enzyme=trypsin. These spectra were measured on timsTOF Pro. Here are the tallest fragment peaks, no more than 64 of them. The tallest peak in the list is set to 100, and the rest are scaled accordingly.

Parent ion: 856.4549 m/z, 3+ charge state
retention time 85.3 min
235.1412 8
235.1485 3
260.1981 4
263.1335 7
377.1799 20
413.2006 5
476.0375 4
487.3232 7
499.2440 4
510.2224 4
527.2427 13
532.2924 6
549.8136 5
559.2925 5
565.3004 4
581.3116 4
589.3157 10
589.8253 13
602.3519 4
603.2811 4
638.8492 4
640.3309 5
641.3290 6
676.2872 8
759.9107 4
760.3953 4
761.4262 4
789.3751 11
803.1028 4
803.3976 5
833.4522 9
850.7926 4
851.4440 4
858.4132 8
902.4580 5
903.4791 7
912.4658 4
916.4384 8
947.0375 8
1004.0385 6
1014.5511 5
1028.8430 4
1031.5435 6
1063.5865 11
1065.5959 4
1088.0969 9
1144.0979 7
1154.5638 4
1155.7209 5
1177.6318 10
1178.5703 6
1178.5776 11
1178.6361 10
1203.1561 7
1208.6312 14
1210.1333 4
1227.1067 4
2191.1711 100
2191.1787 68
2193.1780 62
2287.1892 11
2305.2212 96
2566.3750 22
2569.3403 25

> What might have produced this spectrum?
YVNPSDILFELVNPNDLHLNLK [near certain, 99%]

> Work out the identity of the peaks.
235.14 a(2), 260.20 y(2), 377.18 b(3), 413.20 int(PSDI), 487.32 y(4), 532.29 y(9)²⁺, 589.32 y(10)²⁺, 638.85 y(11)²⁺, 676.29 b(6), 759.91 y(13)²⁺, 789.38 b(7), 833.45 y(14)²⁺, 850.79 parent-NH3³⁺, 902.46 b(8), 1004.04 y(17)²⁺, 1063.59 y(9), 1144.10 y(20)-H2O²⁺, 1154.56 b(20)²⁺, 1177.63 y(10), 1178.57 b(10), 1178.64 y(10)+i, 2191.18 y(19), 2287.19 y(20)-H2O, 2305.22 y(20)

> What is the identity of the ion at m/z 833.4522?
The m/z 833.4522 peak is y(14)²⁺, meaning the last 14 residues (FELVNPNDLHLNLK), charge 2+.

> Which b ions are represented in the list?
b3, b6, b7, b8, b10 and b20.

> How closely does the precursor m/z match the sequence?
By calculation the m/z is 856.4550, which means an error of -0.1 ppm.